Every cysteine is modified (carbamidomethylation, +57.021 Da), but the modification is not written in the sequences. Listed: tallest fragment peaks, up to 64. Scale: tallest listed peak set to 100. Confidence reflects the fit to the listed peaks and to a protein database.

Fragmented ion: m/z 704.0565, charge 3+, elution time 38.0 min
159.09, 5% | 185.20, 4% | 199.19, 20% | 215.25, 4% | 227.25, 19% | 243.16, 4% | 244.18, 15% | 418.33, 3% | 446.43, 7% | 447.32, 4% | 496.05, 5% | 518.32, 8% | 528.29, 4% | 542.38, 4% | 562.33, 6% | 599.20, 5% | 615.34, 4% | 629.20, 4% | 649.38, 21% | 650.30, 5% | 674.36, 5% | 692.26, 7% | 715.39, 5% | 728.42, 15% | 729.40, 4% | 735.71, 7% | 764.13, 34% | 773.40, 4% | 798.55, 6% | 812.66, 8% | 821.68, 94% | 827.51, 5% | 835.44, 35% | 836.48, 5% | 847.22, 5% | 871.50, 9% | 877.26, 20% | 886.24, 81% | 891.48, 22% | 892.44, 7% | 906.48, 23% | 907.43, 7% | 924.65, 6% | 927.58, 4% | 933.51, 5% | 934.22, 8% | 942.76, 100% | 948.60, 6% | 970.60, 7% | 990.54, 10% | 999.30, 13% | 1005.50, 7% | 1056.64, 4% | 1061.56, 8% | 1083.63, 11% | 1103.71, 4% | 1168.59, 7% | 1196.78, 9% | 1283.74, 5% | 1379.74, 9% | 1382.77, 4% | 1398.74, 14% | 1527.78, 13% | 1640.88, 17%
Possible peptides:
- LLLEN(+0.98)GSWLLVRPSGTEPK - fairly high
Calculated mass: 2109.1470 Da
Precursor mass error: +0.3 ppm
Intensity explained: 58%
Bonds covered: 13 of 18
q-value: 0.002
Observed mass: 2109.148 Da
Order not fixed by the main ion series: P13-E17, P18-K19
Peak assignments:
- 942.76: y17²⁺
- 821.68: y15²⁺
- 886.24: y16²⁺
- 764.13: y14²⁺
- 877.26: y16-H2O²⁺
- 199.19: a2
- 227.25: b2
- 728.42: b7
- 244.18: y2
- 999.30: y18²⁺
- 1083.63: y10
- 1196.78: y11
- 871.50: y8
- 934.22: b17²⁺
- 970.60: y9
- 735.71: y13²⁺
- 715.39: y7
- 159.09: imm(W)
- 542.38: y10²⁺
- 729.40: b7 M+1
- 1382.77: y12

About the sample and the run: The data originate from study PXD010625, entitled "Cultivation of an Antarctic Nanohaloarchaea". Experimental condition: run type: fraction series; organism: Candidatus Nanohaloarchaeum antarcticus with Halorubrum lacusprofundi (enrichment co-culture); material: cells (whole cell protein extract); extract: SDS-PAGE gel slice, in-gel trypsin digest; fraction: gel slice 52-95 kDa. The protein sample was treated with trypsin for digestion. Recorded on Orbitrap Fusion Lumos. The fragment scans are low resolution (about ±0.5 m/z).